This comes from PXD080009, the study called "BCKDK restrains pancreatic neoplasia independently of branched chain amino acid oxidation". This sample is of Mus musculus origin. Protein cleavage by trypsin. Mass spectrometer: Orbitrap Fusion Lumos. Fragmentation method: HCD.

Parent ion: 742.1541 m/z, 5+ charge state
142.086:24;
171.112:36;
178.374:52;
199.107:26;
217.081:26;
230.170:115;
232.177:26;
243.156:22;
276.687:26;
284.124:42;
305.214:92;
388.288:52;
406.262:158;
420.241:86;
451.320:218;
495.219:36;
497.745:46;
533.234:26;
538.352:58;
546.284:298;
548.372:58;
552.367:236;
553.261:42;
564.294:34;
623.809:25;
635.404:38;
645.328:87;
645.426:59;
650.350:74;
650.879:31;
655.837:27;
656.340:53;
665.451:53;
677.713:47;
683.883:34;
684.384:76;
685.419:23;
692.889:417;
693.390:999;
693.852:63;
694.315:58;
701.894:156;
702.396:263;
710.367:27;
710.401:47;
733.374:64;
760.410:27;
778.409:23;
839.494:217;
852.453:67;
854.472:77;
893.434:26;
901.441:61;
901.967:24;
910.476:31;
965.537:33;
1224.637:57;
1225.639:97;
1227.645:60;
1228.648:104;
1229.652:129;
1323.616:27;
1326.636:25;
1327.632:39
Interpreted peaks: 451.32 is y1 +K[TMTpro] | 552.37 is y2 +T | 276.69 is y2 2+ | 665.45 is y3 +L | 910.48 is y15 2+ | 406.26 is b1 +[TMTpro]-T | 650.35 is b3 +PM[Oxidation] | 778.41 is b4 +Q | 893.43 is b5 +D | 901.97 is y15-NH3 2+ | 305.21 is whole tag
Top candidate: [TMTpro]-TPM[Oxidation]QDTEAT[Phospho]PGEQTPDRPQSGSGGSELTK[TMTpro] - less likely or [TMTpro]-TPM[Oxidation]QDT[Phospho]EATPGEQTPDRPQSGSGGSELTK[TMTpro] - less likely or [TMTpro]-TPM[Oxidation]QDTEATPGEQT[Phospho]PDRPQSGSGGSELTK[TMTpro] - less likely
The peaks do not settle the modification site.
Source protein: Class A basic helix-loop-helix protein 15 (Bhlha15, Q9QYC3); Protein's organism: Mus musculus